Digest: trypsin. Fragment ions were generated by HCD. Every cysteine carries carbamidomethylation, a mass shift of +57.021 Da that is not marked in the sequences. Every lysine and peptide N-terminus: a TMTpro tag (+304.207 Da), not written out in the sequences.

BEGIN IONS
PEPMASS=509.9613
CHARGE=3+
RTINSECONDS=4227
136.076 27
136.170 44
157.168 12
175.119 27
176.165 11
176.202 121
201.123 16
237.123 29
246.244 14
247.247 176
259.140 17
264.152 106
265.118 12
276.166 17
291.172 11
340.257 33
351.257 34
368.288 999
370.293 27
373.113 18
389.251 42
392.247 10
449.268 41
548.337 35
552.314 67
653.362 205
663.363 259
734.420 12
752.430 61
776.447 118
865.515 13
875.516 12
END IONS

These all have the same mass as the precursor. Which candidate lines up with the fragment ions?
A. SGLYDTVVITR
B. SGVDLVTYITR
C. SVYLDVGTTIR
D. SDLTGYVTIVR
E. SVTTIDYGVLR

Selected: B, SGVDLVTYITR.

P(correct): 0.99
Identified fragments: Imm-Y 136.076; y1+ 175.119; y2-NH3+ 259.140; y2+ 276.166; y3+ 389.251; b1+ 392.247; b2+ 449.268; b3+ 548.337; y4+ 552.314; y5+ 653.362; b4+ 663.363; y6-H2O+ 734.420; y6+ 752.430; b5+ 776.447; y7+ 865.515; b6+ 875.516